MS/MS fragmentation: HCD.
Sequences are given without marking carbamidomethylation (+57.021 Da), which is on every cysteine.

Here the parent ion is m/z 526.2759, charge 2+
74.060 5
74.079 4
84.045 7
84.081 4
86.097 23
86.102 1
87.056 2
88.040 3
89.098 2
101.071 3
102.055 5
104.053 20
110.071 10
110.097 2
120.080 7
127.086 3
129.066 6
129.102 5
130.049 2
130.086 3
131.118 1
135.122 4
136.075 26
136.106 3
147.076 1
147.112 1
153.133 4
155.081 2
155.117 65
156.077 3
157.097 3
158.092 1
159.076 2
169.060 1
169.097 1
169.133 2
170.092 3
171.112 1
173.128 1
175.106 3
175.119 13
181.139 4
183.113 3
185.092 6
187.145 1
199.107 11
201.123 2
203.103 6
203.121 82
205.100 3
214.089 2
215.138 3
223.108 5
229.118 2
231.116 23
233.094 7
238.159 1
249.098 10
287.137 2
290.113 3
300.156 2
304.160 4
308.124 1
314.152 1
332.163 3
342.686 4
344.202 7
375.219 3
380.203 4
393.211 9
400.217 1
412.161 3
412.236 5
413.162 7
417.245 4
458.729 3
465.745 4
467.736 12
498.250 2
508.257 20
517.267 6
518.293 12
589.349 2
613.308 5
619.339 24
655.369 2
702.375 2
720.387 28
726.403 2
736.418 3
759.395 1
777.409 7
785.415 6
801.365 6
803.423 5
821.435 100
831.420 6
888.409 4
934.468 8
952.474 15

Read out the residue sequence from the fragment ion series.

The precursor is at m/z 526.2759, its charge is 2+, and its neutral mass is 1050.537 Da.

Start at 19.018 (water plus a proton) and follow the y series from the C-terminus:
y1 175.119: +156.101 = R
y2 304.160: +129.041 = E
y3 417.245: +113.085 = L/I
y4 518.293: +101.048 = T
y5 619.339: +101.046 = T
y6 720.387: +101.048 = T
y7 821.435: +101.048 = T
y8 952.474: +131.039 = M
Whole peptide (MH+) minus the last y ion: 99.07 = V

Stepping through the b ions from the N-terminus, beginning from a proton (1.007):
b2 231.116: +230.109 = maybe E + T, or M + V; order not shown
b3 332.163: +101.047 = T

Matched to VMTTTTLER, 1050.538 Da calc. The mass differences alone cannot distinguish L from I.

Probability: 99%
Peaks accounted for: 175.119 (y1), 304.160 (y2), 417.245 (y3), 518.293 (y4), 619.339 (y5), 720.387 (y6), 821.435 (y7), 952.474 (y8), 231.116 (b2), 332.163 (b3), 158.092 (y1-NH3), 287.137 (y2-NH3), 400.217 (y3-NH3), 702.375 (y6-H2O), 803.423 (y7-H2O), 934.468 (y8-H2O), 467.736 (y8-H2O 2+), 314.152 (b3-H2O), 203.121 (a2), 517.267 (precursor-H2O 2+), 175.106 (internal TT-CO), 185.092 (internal TT-H2O), 187.145 (internal TL-CO), 203.103 (internal TT), 205.100 (internal MT-CO), 215.138 (internal TL), 233.094 (internal MT), 74.060 (immonium T), 84.045 (immonium E-H2O), 86.097 (immonium L/I), 102.055 (immonium E), 104.053 (immonium M)